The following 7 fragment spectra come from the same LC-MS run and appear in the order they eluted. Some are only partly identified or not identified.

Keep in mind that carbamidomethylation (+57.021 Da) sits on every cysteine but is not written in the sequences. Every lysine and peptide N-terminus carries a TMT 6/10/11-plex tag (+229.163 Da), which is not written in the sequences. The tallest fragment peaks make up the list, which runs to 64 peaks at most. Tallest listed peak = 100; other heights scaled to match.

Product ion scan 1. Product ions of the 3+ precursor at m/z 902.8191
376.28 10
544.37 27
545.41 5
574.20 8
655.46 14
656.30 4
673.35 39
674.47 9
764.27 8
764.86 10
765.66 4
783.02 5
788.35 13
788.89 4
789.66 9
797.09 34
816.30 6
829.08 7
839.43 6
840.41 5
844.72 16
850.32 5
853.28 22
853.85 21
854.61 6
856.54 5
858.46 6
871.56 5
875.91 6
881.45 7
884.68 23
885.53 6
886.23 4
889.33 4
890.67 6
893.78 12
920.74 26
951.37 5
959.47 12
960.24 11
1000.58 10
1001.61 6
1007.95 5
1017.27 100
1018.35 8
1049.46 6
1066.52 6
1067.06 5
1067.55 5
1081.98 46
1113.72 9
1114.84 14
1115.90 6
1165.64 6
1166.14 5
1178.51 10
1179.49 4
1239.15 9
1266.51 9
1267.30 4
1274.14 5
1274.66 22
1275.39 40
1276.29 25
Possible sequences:
#1 GSAEGSSDEEGKLVIDEPAK with an M+1 precursor [99%]
Molecular formula: C107[13C]12H196N25[15N]3O42
Monoisotopic mass: 2704.4376 Da
Explained intensity: 55%
Protein's organism: Mus musculus
Annotation: 376.28 [y1], 544.37 [y3], 673.35 [y4], 1000.58 [y7], 1113.72 [y8], 764.86 [y10^2], 829.08 [y11^2], 893.78 [y12^2], 1066.52 [y16^2], 574.20 [b4], 1049.46 [b9], 1178.51 [b10], 797.09 [b12^2], 853.28 [b13^2], 959.47 [b15^2], 1017.27 [b16^2], 1081.98 [b17^2], 1165.64 [b19^2], 655.46 [y4-H2O], 884.68 [y12-H2O^2], 545.41 [y3 13C], 656.30 [y4-H2O 13C], 674.47 [y4 13C], 1001.61 [y7 13C], 1179.49 [b10 13C]

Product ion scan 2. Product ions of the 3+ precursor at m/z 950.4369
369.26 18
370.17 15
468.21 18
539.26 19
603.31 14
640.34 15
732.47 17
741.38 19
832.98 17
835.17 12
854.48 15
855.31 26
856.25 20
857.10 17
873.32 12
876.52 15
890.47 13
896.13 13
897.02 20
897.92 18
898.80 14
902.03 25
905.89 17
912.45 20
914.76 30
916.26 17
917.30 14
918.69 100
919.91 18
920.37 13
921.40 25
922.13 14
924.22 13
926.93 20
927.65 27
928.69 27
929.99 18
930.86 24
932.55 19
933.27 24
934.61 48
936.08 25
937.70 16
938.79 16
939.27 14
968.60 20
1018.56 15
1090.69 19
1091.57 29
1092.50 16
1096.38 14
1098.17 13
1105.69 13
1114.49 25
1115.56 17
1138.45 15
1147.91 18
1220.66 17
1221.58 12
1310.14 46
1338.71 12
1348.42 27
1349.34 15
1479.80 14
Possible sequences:
#1 IMEETSGIEEEEEEENTTAVHGR with an M+1 precursor [98%]
Molecular formula: C113[13C]4H187N30[15N]O49S
Monoisotopic mass: 2847.2919 Da
Explained intensity: 19%
Protein's organism: Mus musculus
Annotation: 369.26 [y3], 468.21 [y4], 539.26 [y5], 640.34 [y6], 741.38 [y7], 855.31 [y8], 603.31 [b3], 732.47 [b4], 920.37 [b6], 1090.69 [b8], 1348.42 [b10], 933.27 [b14^2], 1349.34 [b10 13C]

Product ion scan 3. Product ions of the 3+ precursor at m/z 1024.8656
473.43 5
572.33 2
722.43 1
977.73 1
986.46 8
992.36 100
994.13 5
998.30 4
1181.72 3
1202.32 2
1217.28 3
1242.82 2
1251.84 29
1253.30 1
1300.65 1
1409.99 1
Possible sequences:
#1 QVDTEEAGMVTAATASNVKAS[Phospho]PK [50%]
Annotation: 473.43 [y2], 572.33 [b3], 1181.72 [b19^2], 1217.28 [b20^2], 1202.32 [y20-H3PO4^2], 994.13 [b18-H2O^2], 992.36 [p-H3PO4^3]

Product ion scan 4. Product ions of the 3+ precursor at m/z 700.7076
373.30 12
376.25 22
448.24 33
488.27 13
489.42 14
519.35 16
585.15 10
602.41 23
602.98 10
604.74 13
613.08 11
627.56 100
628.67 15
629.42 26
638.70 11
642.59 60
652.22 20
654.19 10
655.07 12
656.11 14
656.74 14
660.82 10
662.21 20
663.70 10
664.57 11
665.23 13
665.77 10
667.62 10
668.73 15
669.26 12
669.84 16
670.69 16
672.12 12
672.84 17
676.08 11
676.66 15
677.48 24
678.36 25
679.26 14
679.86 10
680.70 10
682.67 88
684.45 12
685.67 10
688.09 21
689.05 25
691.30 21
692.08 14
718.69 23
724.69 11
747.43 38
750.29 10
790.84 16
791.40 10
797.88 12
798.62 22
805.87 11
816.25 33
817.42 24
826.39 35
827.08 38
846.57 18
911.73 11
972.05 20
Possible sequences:
#1 GLQCGAPLNLVDLAGSER with an M+1 precursor [70%]
Annotation: 448.24 [y4], 519.35 [y5], 747.43 [y7], 846.57 [y8], 642.59 [y12^2], 816.25 [b6], 627.56 [b10^2], 826.39 [b14^2]

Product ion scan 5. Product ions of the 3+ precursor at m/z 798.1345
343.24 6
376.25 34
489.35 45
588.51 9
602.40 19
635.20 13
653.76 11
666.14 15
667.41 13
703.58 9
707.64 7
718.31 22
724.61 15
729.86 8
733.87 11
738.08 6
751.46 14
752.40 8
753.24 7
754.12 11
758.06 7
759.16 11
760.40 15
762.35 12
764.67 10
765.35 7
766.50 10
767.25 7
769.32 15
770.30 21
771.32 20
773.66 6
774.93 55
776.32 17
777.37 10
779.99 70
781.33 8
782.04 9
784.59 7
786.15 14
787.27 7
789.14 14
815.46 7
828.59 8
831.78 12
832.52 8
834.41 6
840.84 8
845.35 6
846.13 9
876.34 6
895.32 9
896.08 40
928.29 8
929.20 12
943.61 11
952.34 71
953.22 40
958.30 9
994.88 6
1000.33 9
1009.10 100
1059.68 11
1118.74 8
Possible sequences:
#1 HILLAVANDEELN[Deamidated]QLLK [60%]
#2 HILLAVAN[Deamidated]DEELNQLLK [15%]
#3 HILLAVANDEELNQ[Deamidated]LLK [15%]
Annotation (best match): 376.25 [y1], 489.35 [y2], 602.40 [y3], 845.35 [y5], 759.16 [y11^2], 653.76 [b10^2], 718.31 [b11^2], 774.93 [b12^2], 896.08 [b14^2], 952.34 [b15^2], 1009.10 [b16^2], 828.59 [y5-NH3], 943.61 [b15-H2O^2]

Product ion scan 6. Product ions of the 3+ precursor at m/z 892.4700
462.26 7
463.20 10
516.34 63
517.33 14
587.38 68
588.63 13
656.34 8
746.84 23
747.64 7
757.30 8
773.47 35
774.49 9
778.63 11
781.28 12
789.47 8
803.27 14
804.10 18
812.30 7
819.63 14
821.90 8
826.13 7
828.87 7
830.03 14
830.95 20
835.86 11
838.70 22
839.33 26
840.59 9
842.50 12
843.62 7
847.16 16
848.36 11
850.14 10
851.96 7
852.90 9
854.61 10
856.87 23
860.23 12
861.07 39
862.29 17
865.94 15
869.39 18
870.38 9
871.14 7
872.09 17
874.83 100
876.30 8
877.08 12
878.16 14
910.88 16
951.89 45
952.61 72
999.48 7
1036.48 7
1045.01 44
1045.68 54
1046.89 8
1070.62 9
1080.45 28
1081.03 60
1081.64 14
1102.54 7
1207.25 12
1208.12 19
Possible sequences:
#1 DTPLYTDNTANGIALLWAPRPF [90%]
Molecular formula: C121[13C]4H188N29[15N]O35
Monoisotopic mass: 2674.3958 Da
Precursor mass error: -2.8 ppm
Explained intensity: 36%
Protein's organism: Mus musculus
Annotation: 516.34 [y4], 587.38 [y5], 773.47 [y6], 999.48 [y8], 1070.62 [y9], 656.34 [b4], 819.63 [b5], 746.84 [b12^2], 839.33 [b14^2], 951.89 [b16^2], 1045.01 [b17^2], 1081.03 [b18^2], 1207.25 [b20^2], 830.03 [b14-H2O^2], 517.33 [y4 13C], 774.49 [y6 13C]

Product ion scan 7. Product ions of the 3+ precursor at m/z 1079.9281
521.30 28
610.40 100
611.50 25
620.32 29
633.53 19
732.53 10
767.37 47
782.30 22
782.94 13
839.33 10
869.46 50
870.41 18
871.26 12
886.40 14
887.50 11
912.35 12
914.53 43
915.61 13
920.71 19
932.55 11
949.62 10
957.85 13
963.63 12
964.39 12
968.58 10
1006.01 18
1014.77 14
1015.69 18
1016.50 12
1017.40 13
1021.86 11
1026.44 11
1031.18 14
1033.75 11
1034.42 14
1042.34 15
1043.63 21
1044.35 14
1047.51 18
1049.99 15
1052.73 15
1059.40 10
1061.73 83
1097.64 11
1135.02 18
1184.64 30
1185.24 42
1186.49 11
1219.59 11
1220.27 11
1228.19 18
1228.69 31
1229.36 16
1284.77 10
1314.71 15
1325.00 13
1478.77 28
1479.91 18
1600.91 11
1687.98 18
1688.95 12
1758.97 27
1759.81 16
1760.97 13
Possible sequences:
#1 LLLLFADPTASASASAPTAAAVVSGDPGPALR with an M+1 precursor [90%]
Molecular formula: C142[13C]4H239N36[15N]O45
Monoisotopic mass: 3235.7655 Da
Explained intensity: 40%
Protein's organism: Mus musculus
Annotation: 610.40 [y6], 782.30 [y8], 869.46 [y9], 968.58 [y10], 1478.77 [y16], 1015.69 [b7], 1284.77 [b10], 1600.91 [b14], 1687.98 [b15], 1758.97 [b16], 1014.77 [b19^2], 1049.99 [b20^2], 1135.02 [b22^2], 1184.64 [b23^2], 1228.19 [b24^2], 1314.71 [b26^2], 611.50 [y6 13C], 870.41 [y9 13C], 1016.50 [b7 13C], 1479.91 [y16 13C], 1688.95 [b15 13C], 1759.81 [b16 13C]

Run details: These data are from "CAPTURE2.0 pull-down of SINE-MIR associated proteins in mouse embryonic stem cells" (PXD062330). Species: Mus musculus. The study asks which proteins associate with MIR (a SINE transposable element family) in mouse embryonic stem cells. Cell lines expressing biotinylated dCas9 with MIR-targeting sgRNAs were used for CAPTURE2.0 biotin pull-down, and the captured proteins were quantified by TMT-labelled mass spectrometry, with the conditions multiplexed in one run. CAPTURE2.0 biotin pull-down eluates digested on S-Trap micro columns, TMTsixplex labelled and pooled; nanoLC on ACQUITY BEH C18 column coupled to Orbitrap Eclipse Tribrid, LC-MS/MS. Sample details: strain: embryonic stem cells; material: cells; extract: CAPTURE2.0 biotin pull-down (biotinylated dCas9 with MIR-targeting sgRNAs). Digest: trypsin. MS2 spectra: CID, acquired on Orbitrap Eclipse. Fragment tolerance: 0.5 m/z.